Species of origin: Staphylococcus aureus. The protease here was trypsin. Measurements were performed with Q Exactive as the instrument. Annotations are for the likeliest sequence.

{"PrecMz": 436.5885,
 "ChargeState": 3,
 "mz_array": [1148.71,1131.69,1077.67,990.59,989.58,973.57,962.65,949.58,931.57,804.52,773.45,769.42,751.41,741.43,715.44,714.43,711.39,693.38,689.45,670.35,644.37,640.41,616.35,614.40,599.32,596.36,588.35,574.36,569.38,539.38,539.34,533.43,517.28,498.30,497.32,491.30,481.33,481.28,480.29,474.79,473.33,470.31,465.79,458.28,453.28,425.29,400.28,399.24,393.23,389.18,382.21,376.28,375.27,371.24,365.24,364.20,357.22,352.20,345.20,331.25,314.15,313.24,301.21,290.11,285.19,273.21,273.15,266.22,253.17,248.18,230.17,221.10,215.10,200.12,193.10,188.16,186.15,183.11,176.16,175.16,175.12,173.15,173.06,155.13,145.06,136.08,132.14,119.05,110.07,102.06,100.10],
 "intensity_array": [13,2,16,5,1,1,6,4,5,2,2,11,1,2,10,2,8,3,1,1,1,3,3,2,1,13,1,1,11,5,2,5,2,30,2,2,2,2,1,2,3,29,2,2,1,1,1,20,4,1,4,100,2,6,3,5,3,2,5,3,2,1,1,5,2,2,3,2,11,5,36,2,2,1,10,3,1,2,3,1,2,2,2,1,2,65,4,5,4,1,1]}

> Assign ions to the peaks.
- 376.28: y1
- 539.34: y2
- 596.36: y3
- 711.39: y4
- 399.24: b3
- 200.12: b3^2
- 498.30: b4
- 769.42: b7
- 693.38: y4-H2O
- 253.17: b2-NH3
- 382.21: b3-NH3
- 480.29: b4-H2O
- 481.28: b4-NH3
- 751.41: b7-H2O
- 371.24: a3
- 470.31: a4
- 741.43: a7
- 145.06: internal-DG-CO
- 173.06: internal-DG
- 215.10: internal-VD
- 102.06: immonium E
- 136.08: immonium Y
- 230.17: whole tag

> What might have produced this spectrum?
IREVVDGYK[TMT6plex]
Probability correct: 0.99
Runners-up: none found

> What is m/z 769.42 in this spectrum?
The ion b7 gives the peak at m/z 769.42; it corresponds to the first 7 residues (IREVVDG), charge 1+.

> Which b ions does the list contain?
b3, b4 and b7.

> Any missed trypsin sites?
Uncut after R2; total 1.

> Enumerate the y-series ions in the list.
y1, y2, y3 and y4.